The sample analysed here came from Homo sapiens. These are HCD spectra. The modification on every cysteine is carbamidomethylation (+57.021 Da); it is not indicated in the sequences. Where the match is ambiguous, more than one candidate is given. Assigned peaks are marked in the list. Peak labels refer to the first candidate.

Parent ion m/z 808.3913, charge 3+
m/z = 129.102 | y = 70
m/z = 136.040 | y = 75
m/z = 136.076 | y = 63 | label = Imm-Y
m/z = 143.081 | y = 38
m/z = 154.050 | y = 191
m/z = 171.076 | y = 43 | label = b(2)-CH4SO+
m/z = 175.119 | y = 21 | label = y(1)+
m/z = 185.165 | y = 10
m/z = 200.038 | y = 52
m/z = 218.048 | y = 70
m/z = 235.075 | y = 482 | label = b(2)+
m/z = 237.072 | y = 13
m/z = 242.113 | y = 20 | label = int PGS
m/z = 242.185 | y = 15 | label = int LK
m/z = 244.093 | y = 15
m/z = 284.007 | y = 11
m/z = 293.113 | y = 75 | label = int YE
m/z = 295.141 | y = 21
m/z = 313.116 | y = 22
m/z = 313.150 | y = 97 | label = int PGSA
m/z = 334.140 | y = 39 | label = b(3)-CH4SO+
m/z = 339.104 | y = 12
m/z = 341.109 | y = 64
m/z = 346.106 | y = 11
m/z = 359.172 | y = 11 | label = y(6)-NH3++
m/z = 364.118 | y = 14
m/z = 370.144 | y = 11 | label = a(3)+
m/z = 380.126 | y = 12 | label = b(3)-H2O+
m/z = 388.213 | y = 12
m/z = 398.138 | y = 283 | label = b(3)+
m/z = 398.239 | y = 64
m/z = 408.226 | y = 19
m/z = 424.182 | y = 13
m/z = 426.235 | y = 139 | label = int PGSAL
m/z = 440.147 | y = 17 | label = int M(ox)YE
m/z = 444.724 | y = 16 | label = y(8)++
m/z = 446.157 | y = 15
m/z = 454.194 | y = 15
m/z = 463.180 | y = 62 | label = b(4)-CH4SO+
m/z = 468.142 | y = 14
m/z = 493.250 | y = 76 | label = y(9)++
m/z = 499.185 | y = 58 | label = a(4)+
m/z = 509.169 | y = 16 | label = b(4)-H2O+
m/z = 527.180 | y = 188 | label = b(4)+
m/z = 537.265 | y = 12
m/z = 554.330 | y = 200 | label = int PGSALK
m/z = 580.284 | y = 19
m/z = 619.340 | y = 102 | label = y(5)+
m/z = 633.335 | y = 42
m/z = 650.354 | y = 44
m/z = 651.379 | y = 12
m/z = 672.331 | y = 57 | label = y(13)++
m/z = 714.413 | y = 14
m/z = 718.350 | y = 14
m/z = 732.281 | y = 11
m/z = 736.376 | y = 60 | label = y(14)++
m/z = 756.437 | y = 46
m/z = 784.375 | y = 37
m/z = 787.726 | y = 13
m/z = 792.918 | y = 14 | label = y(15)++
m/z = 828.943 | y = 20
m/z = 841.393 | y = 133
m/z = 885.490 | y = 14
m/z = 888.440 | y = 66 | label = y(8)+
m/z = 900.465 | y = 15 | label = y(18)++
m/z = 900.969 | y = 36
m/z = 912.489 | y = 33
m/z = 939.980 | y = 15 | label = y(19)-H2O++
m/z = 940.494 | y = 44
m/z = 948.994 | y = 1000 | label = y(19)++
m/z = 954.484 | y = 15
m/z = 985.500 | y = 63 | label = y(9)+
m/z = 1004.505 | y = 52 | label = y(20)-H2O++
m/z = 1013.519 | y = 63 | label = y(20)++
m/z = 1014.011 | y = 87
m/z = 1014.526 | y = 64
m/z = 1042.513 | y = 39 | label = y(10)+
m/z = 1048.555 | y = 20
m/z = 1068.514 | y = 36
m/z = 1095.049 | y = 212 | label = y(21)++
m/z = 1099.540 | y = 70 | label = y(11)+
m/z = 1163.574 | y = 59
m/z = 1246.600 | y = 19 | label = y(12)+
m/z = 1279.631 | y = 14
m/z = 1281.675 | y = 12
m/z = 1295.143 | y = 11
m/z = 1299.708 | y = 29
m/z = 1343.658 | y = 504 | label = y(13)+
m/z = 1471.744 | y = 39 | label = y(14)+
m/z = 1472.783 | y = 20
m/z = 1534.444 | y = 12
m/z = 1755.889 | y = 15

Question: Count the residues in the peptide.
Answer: 23 residues in total.

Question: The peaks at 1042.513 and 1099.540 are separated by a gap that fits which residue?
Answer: The separation is 57.027, consistent with glycine (G) at residue mass 57.021.

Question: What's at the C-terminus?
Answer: Arginine (R).

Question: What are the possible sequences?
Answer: SM(ox)YEPGSALKPFGGPPGDELTTR, 99%

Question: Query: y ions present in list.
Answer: y1, y5, y8, y9, y10, y11, y12, y13, y14, y15, y18, y19, y20 and y21.

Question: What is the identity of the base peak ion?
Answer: m/z 948.994 is identified as y(19)++, representing the last 19 residues (PGSALKPFGGPPGDELTTR), charge 2+.

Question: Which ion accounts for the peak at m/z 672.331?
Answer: m/z 672.331 is y(13)++: the last 13 residues (PFGGPPGDELTTR), charge 2+.